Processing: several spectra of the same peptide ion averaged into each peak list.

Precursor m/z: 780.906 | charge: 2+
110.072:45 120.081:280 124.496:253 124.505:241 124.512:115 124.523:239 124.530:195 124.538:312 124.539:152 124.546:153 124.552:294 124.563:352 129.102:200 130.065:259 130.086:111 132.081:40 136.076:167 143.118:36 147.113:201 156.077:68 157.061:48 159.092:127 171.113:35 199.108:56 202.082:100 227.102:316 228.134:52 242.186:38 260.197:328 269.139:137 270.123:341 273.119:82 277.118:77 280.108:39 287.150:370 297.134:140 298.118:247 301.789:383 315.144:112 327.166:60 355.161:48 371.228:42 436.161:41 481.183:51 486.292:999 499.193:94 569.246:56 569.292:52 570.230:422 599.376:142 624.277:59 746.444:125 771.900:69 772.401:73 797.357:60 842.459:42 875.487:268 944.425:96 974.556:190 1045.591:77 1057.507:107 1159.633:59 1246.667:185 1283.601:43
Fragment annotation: 486.292: y4 | 570.230: b5-NH3 | 287.150: a2 | 260.197: y2 | 227.102: PE internal | 120.081: imm(F) | 875.487: y7 | 298.118: b2-NH3 | 147.113: y1 | 129.102: y1-H2O | 974.556: y8 | 1246.667: y11 | 599.376: y5 | 297.134: b2-H2O | 159.092: imm(W) | 746.444: y6 | 315.144: b2 | 130.086: y1-NH3 | 1057.507: b9-H2O | 202.082: SN internal | 944.425: b8-H2O | 499.193: b4-NH3 | 273.119: SNA internal | 277.118: EF internal | 1045.591: y9 | 772.401: precursor-H2O++ isotope | 771.900: precursor-H2O++ | 797.357: b7-H2O | 1159.633: y10 | 199.108: PE-CO internal | 569.246: b5-H2O | 1283.601: b11-H2O | 371.228: y3-H2O | 242.186: y2-H2O | 143.118: AV-CO internal | 171.113: AV internal
ID: QWSNAVEFLPEIK
Assignment confidence: 99%
PTMs: none
Chemical formula: C73H109N17O21
Protein's organism: Escherichia coli
Order not shown by the fragments: Q1-W2, P10-E11

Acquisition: Organism(s): Escherichia coli. Fragmentation method: HCD.